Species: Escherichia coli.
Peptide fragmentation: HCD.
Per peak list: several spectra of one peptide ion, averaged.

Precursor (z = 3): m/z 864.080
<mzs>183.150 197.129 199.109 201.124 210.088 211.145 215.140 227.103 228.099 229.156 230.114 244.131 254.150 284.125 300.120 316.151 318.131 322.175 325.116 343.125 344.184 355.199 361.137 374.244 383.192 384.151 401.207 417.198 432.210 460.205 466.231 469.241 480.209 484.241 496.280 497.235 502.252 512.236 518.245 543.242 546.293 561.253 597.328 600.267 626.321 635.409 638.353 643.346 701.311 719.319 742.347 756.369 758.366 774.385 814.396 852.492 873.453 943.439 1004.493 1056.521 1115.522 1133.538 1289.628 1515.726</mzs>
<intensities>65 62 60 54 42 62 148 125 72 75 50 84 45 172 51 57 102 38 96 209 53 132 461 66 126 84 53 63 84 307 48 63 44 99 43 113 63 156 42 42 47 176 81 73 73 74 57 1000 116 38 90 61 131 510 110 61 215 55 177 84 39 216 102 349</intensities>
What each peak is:
374.244	y3
546.293	y5
643.346	y6
322.175	y6^2+
774.385	y7
873.453	y8
1004.493	y9
1133.538	y10
1289.628	y12
1515.726	y14
758.366	y14^2+
626.321	y6-NH3
756.369	y7-H2O
1115.522	y10-H2O
1056.521	y20-H2O^2+
183.150	int. LP-CO
197.129	int. TI-H2O
199.109	int. PE-CO
201.124	int. VT
211.145	int. LP
215.140	int. TI
227.103	int. PE
284.125	int. PEG
344.184	int. TIE
383.192	int. PEGV
384.151	int. PGDN
401.207	int. GTIE
497.235	int. PGDNI
512.236	int. PEGVE
Assignment: TTD[Carboxy]VTGTIELPEGVEMVMPGDNIK (highly likely, 90%)
Mods: carboxylation on D3 | Share of listed intensity explained: 57% | Order taken from the database: T1-L10, P11-E12, G13-V14, G20-D21, N22-K24